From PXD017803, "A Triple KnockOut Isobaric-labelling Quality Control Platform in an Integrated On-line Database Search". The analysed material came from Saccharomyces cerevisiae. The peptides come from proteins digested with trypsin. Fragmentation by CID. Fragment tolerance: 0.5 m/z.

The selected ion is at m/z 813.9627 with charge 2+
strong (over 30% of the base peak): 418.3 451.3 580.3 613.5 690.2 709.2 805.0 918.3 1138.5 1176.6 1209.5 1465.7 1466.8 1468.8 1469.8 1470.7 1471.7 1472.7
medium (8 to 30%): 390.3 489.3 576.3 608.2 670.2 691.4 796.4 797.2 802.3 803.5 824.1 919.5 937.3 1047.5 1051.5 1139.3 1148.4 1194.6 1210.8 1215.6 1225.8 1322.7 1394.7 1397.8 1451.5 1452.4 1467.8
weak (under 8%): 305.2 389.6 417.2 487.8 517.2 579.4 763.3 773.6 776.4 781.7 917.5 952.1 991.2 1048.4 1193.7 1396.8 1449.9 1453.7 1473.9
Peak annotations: 451.3 is y1 +K(itraq8) | 580.3 is y2 +E | 709.2 is y3 +E | 824.1 is y4 +D | 937.3 is y5 +L | 1051.5 is y6 +N | 1138.5 is y7 +S | 1209.5 is y8 +A | 418.3 is b1 +(itraq8)-L | 489.3 is b2 +A | 576.3 is b3 +S | 690.2 is b4 +N | 803.5 is b5 +L | 918.3 is b6 +D | 1047.5 is b7 +E | 1176.6 is b8 +E | 517.2 is y6-H2O++ | 390.3 is a1 | 805.0 is precursor-H2O++ | 691.4 is b4 iso1 | 919.5 is b6 iso1 | 1048.4 is b7 iso1
Suggested sequence: (itraq8)-LASNLDEEK(itraq8)
Reliability: very strong, 99%
Other possibilities: none
Modifications: an iTRAQ 8-plex tag on the N-terminus and an iTRAQ 8-plex tag on K9
Elemental formula: C56[13C]14H119N17[15N]2O24
Error: +1.4 ppm
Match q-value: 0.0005